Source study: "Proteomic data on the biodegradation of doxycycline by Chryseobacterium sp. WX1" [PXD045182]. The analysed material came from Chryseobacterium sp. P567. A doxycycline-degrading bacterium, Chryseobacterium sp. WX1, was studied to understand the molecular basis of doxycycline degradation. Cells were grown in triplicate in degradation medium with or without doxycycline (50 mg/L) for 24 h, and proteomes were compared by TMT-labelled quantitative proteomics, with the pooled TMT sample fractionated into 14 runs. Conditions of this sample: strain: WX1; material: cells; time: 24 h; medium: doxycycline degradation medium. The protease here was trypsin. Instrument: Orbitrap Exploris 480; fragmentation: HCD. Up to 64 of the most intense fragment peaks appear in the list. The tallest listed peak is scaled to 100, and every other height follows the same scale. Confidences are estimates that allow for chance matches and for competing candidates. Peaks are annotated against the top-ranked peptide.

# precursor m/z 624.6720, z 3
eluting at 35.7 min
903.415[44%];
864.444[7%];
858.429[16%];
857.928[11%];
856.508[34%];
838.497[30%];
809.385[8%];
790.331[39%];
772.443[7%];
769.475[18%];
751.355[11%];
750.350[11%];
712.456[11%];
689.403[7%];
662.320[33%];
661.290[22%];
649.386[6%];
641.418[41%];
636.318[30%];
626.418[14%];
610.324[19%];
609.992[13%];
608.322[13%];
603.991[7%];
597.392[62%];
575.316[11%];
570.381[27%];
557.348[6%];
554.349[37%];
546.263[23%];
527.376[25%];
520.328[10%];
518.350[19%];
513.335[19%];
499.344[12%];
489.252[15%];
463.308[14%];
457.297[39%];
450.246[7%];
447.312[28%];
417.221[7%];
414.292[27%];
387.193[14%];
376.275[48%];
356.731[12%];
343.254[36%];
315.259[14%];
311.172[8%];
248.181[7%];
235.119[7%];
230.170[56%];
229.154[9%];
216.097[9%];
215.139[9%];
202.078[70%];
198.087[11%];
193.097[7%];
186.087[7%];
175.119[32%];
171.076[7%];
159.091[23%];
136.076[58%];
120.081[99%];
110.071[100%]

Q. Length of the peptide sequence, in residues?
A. Residues: 15.

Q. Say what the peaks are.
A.
mz,ion
175.119,y1+
417.221,y3+
546.263,y4+
661.290,y5+
790.331,y6+
903.415,y7+
343.254,b1+
414.292,b2+
527.376,b3+
641.418,b4+
712.456,b5+
769.475,b6+
856.508,b7+
838.497,b7-H2O+
315.259,a1+
198.087,int(AGS-H2O)
216.097,int(AGS)
230.170,cleaved tag

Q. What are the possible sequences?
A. (tmt)-LAINAGSILEDENQR
Conf.: 99%
Not ruled out: nothing close

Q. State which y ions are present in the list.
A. y1, y3, y4, y5, y6 and y7.

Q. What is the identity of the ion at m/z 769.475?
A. m/z 769.475 is due to b6+, that is, the first 6 residues (LAINAG), charge 1+.